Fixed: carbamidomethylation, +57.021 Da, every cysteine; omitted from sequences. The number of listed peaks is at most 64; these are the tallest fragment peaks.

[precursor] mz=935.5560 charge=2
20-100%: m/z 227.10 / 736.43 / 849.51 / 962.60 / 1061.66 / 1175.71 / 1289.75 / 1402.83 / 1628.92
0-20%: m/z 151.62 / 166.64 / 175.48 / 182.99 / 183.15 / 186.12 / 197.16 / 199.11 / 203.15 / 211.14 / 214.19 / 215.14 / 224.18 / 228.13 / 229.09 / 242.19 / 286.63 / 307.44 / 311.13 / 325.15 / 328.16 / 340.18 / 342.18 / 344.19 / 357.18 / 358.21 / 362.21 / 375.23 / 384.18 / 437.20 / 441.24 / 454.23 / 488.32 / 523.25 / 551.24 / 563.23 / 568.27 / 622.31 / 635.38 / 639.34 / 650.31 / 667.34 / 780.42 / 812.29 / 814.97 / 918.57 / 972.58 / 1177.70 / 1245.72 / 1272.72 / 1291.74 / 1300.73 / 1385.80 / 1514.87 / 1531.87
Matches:
1. KIPELNNVIITFLTAR(me2) [90%]
Formula: C87H148N22O23; Monoisotopic mass: 1869.1088 Da; Mass error: -6.1 ppm; Backbone bonds with an ion: 13 of 15; Protein's organism: Flavobacterium johnsoniae; Order not fixed by the main ion series: K1-I2, T14-A15
Labelled peaks: y1 +R(me2) (203.15); y3 +TA (375.23); y4 +L (488.32); y5 +F (635.38); y6 +T (736.43); y7 +I (849.51); y8 +I (962.60); y9 +V (1061.66); y10 +N (1175.71); y11 +N (1289.75); y12 +L (1402.83); y13 +E (1531.87); y14 +P (1628.92); y14 2+ (814.97); b2 +KI (242.19); y1-NH3 (186.12); y3-NH3 (358.21); y11-NH3 (1272.72); y12-NH3 (1385.80); b2-H2O (224.18); a2 (214.19); int. IP-CO (183.15); int. PE-CO (199.11); int. IP (211.14); int. IT (215.14); int. PE (227.10); int. LN (228.13); int. NN (229.09); int. NNV (328.16); int. IPE (340.18); int. LNN (342.18); int. ITF-H2O (344.19); int. ELN (357.18); int. ITF (362.21); int. LNNV (441.24); int. PELN (454.23); int. PELNN (568.27); int. PELNNV (667.34)

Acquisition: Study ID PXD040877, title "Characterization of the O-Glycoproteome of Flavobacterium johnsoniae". The specimen is from Flavobacterium johnsoniae UW101. Sample conditions: strain: UW101; material: soluble fraction; extract: SDS-PAGE gel bands, trypsin digest. enzyme=trypsin. For these measurements the instrument was Orbitrap Fusion Lumos.